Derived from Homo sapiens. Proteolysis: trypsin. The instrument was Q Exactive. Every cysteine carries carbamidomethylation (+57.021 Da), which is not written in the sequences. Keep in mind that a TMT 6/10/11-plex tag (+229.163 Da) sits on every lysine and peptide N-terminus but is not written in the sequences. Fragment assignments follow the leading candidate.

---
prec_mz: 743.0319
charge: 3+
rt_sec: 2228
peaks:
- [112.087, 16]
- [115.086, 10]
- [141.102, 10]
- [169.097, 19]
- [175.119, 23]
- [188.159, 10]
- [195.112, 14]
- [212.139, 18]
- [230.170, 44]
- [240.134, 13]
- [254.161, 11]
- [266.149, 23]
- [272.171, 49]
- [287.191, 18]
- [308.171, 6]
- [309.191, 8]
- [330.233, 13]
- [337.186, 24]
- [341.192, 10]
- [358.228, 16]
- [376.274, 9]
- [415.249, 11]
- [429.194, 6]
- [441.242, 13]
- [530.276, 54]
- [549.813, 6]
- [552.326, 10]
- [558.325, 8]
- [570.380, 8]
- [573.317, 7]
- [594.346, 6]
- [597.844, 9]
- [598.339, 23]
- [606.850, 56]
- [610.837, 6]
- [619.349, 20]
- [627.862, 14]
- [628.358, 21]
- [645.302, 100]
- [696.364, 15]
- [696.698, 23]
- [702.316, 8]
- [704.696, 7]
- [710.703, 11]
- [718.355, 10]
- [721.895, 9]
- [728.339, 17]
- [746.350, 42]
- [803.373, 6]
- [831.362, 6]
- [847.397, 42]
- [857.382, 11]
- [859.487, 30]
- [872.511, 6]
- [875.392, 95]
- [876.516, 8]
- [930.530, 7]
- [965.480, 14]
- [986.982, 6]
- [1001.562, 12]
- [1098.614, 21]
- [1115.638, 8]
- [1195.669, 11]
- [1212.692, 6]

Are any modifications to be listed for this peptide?
Yes, it has phosphorylation on S17.

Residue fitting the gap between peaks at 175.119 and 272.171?
The distance between the peaks is 97.052, which fits the residue mass of proline (P), 97.053.

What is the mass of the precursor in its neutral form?
(m/z − 1.00728) × 3 = 2226.074 Da.

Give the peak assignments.
y1+ 175.119
y2+ 272.171
b1+ 287.191
b2+ 358.228
b3+ 415.249
b4+ 530.276
b5+ 645.302
b6+ 746.350
b7+ 875.392
y2-H2O+ 254.161
y3-H3PO4+ 341.192
y5-H3PO4+ 594.346
y12-H3PO4++ 627.862
b6-H2O+ 728.339
b7-H2O+ 857.382
a2+ 330.233
a6+ 718.355
a7+ 847.397
int PA-CO 141.102
int PA 169.097
int PP 195.112
int PAA 240.134
int PPA 266.149
int PPAA 337.186
imm R-NH3 112.087
cleaved tag 230.170
y12-H3PO4++ M+1 628.358

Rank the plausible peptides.
GAGDDTEPPAAPARPRS[Phospho]PR, probability 0.99

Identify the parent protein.
Voltage-dependent calcium channel beta subunit-associated regulatory protein (CBARP, Q8N350), residues 512 to 530.